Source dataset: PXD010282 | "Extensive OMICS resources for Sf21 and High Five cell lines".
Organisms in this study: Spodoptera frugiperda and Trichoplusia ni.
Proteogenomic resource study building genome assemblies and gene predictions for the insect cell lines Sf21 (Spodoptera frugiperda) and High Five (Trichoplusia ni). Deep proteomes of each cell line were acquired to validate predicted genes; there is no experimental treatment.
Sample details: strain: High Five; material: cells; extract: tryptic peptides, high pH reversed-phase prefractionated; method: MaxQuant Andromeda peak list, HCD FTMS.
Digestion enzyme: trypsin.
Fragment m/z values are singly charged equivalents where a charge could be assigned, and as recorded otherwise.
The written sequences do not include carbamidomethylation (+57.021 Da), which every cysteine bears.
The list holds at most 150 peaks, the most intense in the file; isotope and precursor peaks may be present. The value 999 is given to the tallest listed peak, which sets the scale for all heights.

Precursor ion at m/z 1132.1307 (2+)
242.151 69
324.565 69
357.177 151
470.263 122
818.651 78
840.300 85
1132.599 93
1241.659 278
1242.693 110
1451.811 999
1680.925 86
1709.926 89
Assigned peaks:
| m/z | ion |
|---|---|
| 1451.811 | y13 |
| 1241.659 | y11 |
| 357.177 | b3 |
| 470.263 | b4 |
| 1680.925 | y15 |
| 242.151 | int(LQ) |
Leading candidate: DLQLIQTPIPTIADDEVLLR 0.90
Modifications: none; Precursor error: -0.1 ppm; Explained intensity: 77%; Backbone bonds with an ion: 5 of 19; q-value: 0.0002; Protein match: Sorbitol dehydrogenase (LOC113503578, A0A7E5WL03); Location: 15-34; Measured neutral mass: 2262.247 Da